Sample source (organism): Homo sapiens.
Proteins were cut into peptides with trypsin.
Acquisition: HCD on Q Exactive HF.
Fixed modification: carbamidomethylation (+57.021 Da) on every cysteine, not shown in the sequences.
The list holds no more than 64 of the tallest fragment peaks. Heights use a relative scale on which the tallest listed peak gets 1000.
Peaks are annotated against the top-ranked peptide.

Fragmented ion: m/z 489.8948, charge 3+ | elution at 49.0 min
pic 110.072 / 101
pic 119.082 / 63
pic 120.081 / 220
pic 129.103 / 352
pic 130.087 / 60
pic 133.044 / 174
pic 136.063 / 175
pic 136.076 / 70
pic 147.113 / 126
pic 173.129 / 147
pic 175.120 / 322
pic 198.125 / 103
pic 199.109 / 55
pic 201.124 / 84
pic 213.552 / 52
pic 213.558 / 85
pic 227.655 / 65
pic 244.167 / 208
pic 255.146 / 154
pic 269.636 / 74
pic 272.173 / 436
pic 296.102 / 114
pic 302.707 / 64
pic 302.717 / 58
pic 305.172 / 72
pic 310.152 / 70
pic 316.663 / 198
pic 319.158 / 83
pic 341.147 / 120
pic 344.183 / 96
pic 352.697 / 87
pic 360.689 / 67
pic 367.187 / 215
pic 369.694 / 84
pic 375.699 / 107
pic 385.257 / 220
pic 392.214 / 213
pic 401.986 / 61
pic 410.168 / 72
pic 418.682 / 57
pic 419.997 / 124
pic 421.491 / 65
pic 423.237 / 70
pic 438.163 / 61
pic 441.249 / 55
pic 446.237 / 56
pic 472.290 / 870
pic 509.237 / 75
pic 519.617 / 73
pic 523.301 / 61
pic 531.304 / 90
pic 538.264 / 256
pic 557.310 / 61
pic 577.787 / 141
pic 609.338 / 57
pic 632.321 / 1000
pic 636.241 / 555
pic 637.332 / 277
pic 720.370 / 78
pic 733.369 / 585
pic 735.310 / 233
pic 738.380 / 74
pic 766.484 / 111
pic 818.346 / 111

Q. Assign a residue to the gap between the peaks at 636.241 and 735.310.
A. A residue mass of 99.068, that of valine (V), matches the observed gap of 99.069.

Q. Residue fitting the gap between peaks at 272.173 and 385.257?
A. Between the peaks lies a gap of 113.084, matching leucine or isoleucine (L/I), for which the residue mass is 113.084.

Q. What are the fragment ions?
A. 175.120 y1 | 272.173 y2 | 385.257 y3 | 472.290 y4 | 632.321 y5 | 316.663 y5++ | 733.369 y6 | 367.187 y6++ | 538.264 y10++ | 296.102 b2 | 636.241 b6 | 735.310 b7 | 418.682 b8++ | 255.146 y2-NH3 | 577.787 y11-H2O++ | 198.125 b2-H3PO4 | 423.237 b5-H3PO4 | 269.636 b6-H3PO4++ | 637.332 b7-H3PO4 | 738.380 b8-H3PO4 | 818.346 b8-H2O | 369.694 b8-H3PO4++ | 410.168 b8-NH3++ | 173.129 internal-VT-CO | 201.124 internal-VT | 341.147 internal-PGAD | 133.044 imm. C(cam)

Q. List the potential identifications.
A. KS(+79.97)PGADVTCSLPR
How sure: 0.99

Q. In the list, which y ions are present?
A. y1, y2, y3, y4, y5, y6 and y10.

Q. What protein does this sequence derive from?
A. Autophagy-related protein 2 homolog B (ATG2B, Q96BY7), residues 1742 to 1754.

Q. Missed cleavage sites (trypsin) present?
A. Total missed: 1 (after K1).